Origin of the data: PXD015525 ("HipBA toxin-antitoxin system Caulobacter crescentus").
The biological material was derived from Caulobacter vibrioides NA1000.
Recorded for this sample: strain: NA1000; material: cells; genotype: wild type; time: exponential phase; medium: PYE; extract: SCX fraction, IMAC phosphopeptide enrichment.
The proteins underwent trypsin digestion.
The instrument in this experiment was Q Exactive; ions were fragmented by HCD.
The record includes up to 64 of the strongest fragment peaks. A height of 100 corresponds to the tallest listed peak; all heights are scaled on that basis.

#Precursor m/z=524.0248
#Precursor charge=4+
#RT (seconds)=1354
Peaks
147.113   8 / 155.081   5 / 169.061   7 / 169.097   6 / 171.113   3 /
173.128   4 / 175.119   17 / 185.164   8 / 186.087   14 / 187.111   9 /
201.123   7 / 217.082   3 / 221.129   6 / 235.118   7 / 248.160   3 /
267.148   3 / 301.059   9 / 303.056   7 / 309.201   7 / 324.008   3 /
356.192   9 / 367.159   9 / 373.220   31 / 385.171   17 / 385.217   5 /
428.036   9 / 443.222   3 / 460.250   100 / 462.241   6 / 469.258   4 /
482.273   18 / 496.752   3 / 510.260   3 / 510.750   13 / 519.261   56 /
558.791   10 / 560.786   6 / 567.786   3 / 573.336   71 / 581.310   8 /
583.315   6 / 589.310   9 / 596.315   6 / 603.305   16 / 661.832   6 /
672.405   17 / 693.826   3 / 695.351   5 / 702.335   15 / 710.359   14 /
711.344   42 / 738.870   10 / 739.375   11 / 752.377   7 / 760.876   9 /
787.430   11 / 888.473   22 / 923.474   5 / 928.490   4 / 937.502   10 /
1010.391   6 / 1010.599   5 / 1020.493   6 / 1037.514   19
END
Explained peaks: 169.10 = internal PA, 173.13 = internal IS-CO, 175.12 = y1, 187.11 = y3^2, 201.12 = internal IS, 217.08 = internal TD, 356.19 = y3-NH3, 373.22 = y3, 385.17 = internal PATD, 385.22 = y7-H2O^2, 443.22 = y4-NH3, 460.25 = y4, 462.24 = b7^2, 510.26 = b8-H2O^2, 510.75 = b8-NH3^2, 519.26 = b8^2, 567.79 = b9^2, 573.34 = y5, 603.31 = b10^2, 672.41 = y6, 702.34 = b12-H2O^2, 711.34 = b12^2, 760.88 = b13^2, 787.43 = y7, 888.47 = y8, 923.47 = b7, 1020.49 = b8-NH3, 1037.51 = b8
Match: KRDQFTFNPATDVISPTR [high, 99%]
Theoretical neutral mass: 2092.0702 Da; Error: -0.0 ppm; Matched intensity: 67%; Bond coverage: 10 of 17; From protein: OAR protein (CCNA_00974, A0A0H3C6X0); Location: 378-395; Order not fixed by the main ion series: K1-F7, P16-T17